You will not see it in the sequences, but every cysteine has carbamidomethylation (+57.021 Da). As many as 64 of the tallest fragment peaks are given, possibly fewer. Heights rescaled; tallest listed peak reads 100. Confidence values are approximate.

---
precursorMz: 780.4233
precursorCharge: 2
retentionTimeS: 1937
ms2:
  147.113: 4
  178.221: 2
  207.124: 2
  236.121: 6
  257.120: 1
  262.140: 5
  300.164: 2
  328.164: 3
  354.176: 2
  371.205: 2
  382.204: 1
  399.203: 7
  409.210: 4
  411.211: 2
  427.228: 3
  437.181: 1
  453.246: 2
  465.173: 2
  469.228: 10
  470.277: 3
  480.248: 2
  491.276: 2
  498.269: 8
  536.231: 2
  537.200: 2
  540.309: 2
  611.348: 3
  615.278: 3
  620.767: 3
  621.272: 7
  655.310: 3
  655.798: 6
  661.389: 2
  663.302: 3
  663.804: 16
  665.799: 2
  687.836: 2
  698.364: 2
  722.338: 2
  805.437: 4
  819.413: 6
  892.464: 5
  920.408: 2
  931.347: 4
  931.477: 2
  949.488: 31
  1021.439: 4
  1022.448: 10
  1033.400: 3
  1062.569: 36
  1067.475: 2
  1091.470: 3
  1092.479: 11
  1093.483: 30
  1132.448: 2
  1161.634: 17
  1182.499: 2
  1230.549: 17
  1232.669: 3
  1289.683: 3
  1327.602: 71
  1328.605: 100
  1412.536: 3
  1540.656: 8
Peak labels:
- 147.11: y1 +K
- 491.28: y5
- 661.39: y7 +GL
- 805.44: y9 +GS
- 892.46: y10 +S
- 949.49: y11 +G
- 1062.57: y12 +I
- 1161.63: y13 +V
- 1232.67: y14 +A
- 1289.68: y15 +G
- 328.16: b5
- 399.20: b6 +A
- 498.27: b7 +V
- 611.35: b8 +I
- 931.48: y11-H2O
- 480.25: b7-H2O
- 300.16: a5
Best hit: AAAGGAVIGSGSGLGSVTK, probability 0.99
Chemical formula: C65H114N20O24
Cleavages seen: 10 of 18
Observed mass: 1558.832 Da

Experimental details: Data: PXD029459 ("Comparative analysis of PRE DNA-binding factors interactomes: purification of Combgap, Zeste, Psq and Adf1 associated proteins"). This sample is of Drosophila melanogaster origin. Digestion: trypsin. Instrument for these spectra: Orbitrap Fusion Lumos.